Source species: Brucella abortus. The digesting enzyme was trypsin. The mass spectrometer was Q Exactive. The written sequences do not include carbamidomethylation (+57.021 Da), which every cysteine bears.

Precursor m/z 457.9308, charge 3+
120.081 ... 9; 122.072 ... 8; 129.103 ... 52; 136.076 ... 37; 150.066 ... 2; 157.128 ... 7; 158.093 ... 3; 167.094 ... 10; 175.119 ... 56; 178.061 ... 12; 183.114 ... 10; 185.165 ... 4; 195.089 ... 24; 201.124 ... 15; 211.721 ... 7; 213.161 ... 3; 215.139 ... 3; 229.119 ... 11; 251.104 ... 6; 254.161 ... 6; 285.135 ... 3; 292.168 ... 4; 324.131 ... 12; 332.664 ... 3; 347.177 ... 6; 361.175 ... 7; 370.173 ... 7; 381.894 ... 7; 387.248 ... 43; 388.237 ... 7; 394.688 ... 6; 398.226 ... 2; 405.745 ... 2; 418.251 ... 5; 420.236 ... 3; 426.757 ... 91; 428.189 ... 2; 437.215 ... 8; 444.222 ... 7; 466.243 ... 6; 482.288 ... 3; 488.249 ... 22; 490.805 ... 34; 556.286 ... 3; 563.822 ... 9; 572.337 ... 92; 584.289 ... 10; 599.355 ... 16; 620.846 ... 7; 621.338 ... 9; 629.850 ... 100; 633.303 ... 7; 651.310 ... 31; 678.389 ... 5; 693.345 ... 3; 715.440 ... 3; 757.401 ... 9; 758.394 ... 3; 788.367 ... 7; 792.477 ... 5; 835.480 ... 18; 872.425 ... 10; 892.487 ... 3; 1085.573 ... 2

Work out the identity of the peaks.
{"175.119": "y1 +R", "599.355": "y5", "426.757": "y7^2 +PR", "490.805": "y8^2 +K", "572.337": "y9^2 +Y", "381.894": "y9^3", "629.850": "y10^2 +D", "420.236": "y10^3", "229.119": "b2 +ID", "158.093": "y1-NH3", "835.480": "y7-NH3", "482.288": "y8-NH3^2", "563.822": "y9-NH3^2", "620.846": "y10-H2O^2", "621.338": "y10-NH3^2", "201.124": "a2", "185.165": "int(LV-CO)", "213.161": "int(LV)", "254.161": "int(PR)", "292.168": "int(YK)", "466.243": "int(PRPD)", "136.076": "imm. Y"}

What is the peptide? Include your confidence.
IDYKPRPDLVR (near certain, 99%)